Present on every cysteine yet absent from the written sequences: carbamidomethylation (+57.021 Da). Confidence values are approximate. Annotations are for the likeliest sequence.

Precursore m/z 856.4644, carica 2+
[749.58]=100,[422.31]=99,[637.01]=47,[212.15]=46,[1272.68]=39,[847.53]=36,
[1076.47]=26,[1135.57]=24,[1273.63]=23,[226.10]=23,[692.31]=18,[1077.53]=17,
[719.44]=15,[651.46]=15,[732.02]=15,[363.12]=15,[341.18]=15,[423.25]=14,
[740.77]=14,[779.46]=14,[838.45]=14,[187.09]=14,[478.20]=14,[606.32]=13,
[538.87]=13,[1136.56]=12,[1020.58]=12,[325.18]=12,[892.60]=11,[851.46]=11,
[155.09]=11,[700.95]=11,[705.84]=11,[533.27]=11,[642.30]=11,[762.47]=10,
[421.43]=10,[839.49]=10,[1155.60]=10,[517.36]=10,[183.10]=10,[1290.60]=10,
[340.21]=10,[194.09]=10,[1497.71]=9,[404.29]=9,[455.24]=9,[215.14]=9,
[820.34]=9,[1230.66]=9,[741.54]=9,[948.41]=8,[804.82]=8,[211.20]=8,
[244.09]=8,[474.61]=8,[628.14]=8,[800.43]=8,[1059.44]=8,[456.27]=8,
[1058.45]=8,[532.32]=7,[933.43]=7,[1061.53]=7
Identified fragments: 155.09 y1+; 212.15 y2+; 325.18 y3+; 422.31 y4+; 651.46 y6+; 779.46 y7+; 892.60 y8+; 1020.58 y9+; 1135.57 y10+; 1272.68 y11+; 637.01 y11++; 700.95 y12++; 1497.71 y13+; 749.58 y13++; 215.14 b2+; 692.31 b6+; 820.34 b7+; 933.43 b8+; 1061.53 b9+; 1290.60 b11+; 194.09 y2-H2O+; 404.29 y4-H2O+; 532.32 y5-H2O+; 533.27 y5-NH3+; 762.47 y7-NH3+; 187.09 a2+; 847.53 prec-H2O++; 1136.56 y10+ 13C
Proposed peptides:
- LTPQHDQIQTQPLGK(+8.01) 99%
Modified residues: a heavy SILAC label on K15
Monoisotopic mass: 1710.9144 Da
Source protein: mRNA-decapping enzyme 1A (DCP1A, Q9NPI6)
Measured neutral mass: 1710.914 Da
Residues whose order the peaks leave open: L1-T2, T10-Q11

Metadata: Source species: Homo sapiens. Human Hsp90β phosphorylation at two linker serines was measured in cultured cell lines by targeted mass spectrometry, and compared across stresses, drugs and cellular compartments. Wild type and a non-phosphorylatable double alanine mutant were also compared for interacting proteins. For these measurements the instrument was Orbitrap Fusion. Fragment m/z values are accurate only to about 0.5.